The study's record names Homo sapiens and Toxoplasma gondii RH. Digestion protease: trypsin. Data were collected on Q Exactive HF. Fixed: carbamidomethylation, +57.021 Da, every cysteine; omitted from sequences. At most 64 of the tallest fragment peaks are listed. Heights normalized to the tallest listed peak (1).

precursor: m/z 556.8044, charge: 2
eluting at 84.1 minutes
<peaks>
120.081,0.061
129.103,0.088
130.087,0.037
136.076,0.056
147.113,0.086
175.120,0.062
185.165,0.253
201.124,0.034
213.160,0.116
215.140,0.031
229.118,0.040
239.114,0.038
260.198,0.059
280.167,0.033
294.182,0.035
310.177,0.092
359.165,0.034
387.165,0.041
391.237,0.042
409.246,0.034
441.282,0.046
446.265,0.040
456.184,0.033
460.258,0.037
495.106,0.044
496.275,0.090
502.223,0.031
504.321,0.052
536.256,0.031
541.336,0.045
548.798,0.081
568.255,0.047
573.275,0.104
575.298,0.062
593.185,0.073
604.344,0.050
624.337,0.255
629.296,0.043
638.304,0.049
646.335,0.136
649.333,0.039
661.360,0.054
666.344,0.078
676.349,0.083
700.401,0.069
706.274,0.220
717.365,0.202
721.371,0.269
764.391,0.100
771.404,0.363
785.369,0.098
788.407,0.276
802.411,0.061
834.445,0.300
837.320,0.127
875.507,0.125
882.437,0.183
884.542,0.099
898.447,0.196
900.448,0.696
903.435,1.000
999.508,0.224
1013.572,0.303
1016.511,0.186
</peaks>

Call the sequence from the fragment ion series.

Precursor record: m/z 556.8044 | charge 2+ | neutral mass 1111.594 Da.

y ladder from the C-terminus, baseline water + proton = 19.018:
y1 147.113: +128.095 = K
y2 310.177: +163.064 = Y
y3 409.246: +99.069 = V
y4 496.275: +87.029 = S
y 624.337: +128.062 = a gap that fits Q, or A + G (order open)
y 771.404: +147.067 = F
y 900.448: +129.044 = E
y 999.508: +99.060 = V
How far from the last y ion to MH+? 113.09 = L/I

Putting the steps together: LVEF[128.062 Da]SVYK. This is not a full sequence. I and L are not distinguished.

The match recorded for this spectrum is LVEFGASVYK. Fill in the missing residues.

Gap 128.062 -> GA (128.059)
The whole peptide comes to 1111.591 Da, against 1111.594 measured.

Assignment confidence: 0.99
Identified fragments: 147.113 is y1 +K | 310.177 is y2 +Y | 409.246 is y3 +V | 496.275 is y4 +S | 624.337 is y6 +GA | 771.404 is y7 +F | 900.448 is y8 +E | 999.508 is y9 +V | 213.160 is b2 +LV | 129.103 is y1-18 | 130.087 is y1-17 | 391.237 is y3-18 | 882.437 is y8-18 | 185.165 is a2 | 120.081 is immonium F | 136.076 is immonium Y